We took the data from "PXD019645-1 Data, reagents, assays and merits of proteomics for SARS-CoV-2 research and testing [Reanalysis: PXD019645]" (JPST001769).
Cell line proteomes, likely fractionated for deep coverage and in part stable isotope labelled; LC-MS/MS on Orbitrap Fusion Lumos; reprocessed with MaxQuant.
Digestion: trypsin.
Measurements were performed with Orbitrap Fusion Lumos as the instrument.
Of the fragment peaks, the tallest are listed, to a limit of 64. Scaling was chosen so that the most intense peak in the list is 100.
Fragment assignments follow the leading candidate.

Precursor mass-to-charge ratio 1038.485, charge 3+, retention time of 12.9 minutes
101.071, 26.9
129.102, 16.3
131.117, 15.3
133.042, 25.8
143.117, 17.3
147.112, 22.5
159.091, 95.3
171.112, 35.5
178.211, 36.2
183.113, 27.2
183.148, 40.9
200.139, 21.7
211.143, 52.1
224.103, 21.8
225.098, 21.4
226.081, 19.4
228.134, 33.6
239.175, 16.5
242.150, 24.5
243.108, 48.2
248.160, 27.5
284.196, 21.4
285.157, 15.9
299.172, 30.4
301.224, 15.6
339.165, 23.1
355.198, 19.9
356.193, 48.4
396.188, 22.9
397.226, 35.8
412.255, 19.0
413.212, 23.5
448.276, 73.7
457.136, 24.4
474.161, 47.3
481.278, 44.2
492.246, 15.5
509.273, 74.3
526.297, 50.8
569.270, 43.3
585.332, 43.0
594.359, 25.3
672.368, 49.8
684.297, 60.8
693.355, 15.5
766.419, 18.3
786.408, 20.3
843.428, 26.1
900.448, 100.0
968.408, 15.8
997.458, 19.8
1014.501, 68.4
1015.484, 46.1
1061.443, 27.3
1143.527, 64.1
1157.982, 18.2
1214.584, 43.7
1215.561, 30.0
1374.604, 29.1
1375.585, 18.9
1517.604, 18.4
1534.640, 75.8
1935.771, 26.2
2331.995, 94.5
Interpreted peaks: y1 +K (147.112) | y2 +T (248.160) | y4 +SL (448.276) | y5 +H (585.332) | y6 +S (672.368) | y7 +N (786.408) | y8 +G (843.428) | y9 +G (900.448) | y10 +N (1014.501) | y11 +E (1143.527) | y12 +A (1214.584) | y13 +C[Carbamidomethyl] (1374.604) | y14 +C[Carbamidomethyl] (1534.640) | b2 +IG (171.112) | b3 +I (284.196) | b4 +Q (412.255) | b5 +N (526.297) | y1-H2O (129.102) | y8-H2O++ (413.212) | y10-NH3 (997.458) | y14-NH3 (1517.604) | b5-NH3 (509.273) | b8-NH3 (766.419) | a2 (143.117) | int PL-CO (183.148) | int NL-CO (200.139) | int PL (211.143) | int SH (225.098) | int NL (228.134) | int IQ (242.150) | int QN (243.108) | int NLG (285.157) | int GIQ (299.172) | int LGSP (355.198) | int IQN (356.193) | int PLW (397.226) | int WGDD (474.161) | int PLWGD (569.270) | int PLWGDD (684.297) | immonium Q (101.071) | immonium C(cam) (133.042) | immonium W (159.091)
Suggested sequence: IGIQNLGSPLWGDDIC[Carbamidomethyl]C[Carbamidomethyl]AENGGNSHSLTK, high, 99%
Theoretical neutral mass: 3112.4342 Da; Matched intensity: 73%; Backbone bonds with an ion: 17 of 28; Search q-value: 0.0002; Neutral mass: 3112.433 Da; Stretches of unproven order: I1-G2, L6-I15, S26-L27